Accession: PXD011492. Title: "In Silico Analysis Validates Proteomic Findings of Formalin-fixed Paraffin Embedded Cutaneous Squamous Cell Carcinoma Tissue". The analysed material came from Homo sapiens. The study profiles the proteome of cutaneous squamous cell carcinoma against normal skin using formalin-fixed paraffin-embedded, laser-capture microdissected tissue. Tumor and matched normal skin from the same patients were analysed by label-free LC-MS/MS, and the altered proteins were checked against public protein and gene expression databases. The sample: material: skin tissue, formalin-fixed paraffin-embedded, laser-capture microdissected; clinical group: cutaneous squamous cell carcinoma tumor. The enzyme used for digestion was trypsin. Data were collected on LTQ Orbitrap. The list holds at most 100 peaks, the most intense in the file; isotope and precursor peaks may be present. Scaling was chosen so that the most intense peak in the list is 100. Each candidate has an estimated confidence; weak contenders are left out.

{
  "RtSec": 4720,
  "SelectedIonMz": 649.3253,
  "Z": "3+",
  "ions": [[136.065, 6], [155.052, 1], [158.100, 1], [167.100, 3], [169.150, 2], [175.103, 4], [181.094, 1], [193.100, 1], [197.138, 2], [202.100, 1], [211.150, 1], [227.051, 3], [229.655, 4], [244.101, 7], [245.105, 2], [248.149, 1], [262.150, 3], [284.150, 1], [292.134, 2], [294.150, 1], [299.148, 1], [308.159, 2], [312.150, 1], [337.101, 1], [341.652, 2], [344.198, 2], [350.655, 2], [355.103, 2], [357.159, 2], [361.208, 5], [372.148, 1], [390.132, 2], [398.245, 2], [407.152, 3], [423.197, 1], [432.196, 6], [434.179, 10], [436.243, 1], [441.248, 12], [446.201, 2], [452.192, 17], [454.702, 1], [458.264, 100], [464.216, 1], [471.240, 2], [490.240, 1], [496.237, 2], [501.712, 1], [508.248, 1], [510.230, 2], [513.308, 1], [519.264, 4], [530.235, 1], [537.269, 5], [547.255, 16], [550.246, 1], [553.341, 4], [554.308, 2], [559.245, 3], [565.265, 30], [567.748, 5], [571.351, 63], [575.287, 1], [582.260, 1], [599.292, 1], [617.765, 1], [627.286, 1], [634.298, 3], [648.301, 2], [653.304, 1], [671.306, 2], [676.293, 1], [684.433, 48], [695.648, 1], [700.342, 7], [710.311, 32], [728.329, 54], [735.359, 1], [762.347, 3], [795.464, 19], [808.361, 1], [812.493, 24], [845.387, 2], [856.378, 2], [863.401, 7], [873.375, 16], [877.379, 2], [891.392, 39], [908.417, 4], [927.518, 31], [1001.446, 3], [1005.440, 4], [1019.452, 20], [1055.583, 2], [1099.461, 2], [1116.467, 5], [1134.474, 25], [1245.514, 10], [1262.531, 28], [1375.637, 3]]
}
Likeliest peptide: EQH[Carbamidomethyl]LYYQDQLLPVSR [0.35] or [Carbamidomethyl]-EQHLYYQDQLLPVSR [0.30] or E[Carbamidomethyl]QHLYYQDQLLPVSR [0.05]
Neutral mass: 1944.954 Da
Interpreted peaks, assuming the first: 262.150 -> y2, 372.148 -> int. QDQ, 407.152 -> int. YQD, 434.179 -> b3-H2O, 441.248 -> y4-NH3, 446.201 -> b6++, 452.192 -> b3, 458.264 -> y4, 501.712 -> b7-NH3++, 510.230 -> b7++, 547.255 -> b4-H2O, 553.341 -> y5-H2O, 565.265 -> b4, 567.748 -> b8++, 571.351 -> y5, 599.292 -> int. QH[Carbamidomethyl]LY, 634.298 -> int. H[Carbamidomethyl]LYY, 684.433 -> y6, 710.311 -> b5-H2O, 728.329 -> b5, 795.464 -> y7-NH3, 812.493 -> y7, 863.401 -> a6, 873.375 -> b6-H2O, 891.392 -> b6, 927.518 -> y8, 1001.446 -> b7-H2O, 1019.452 -> b7, 1055.583 -> y9, 1116.467 -> b8-H2O, 1134.474 -> b8, 1245.514 -> b9-NH3, 1262.531 -> b9, 1375.637 -> b10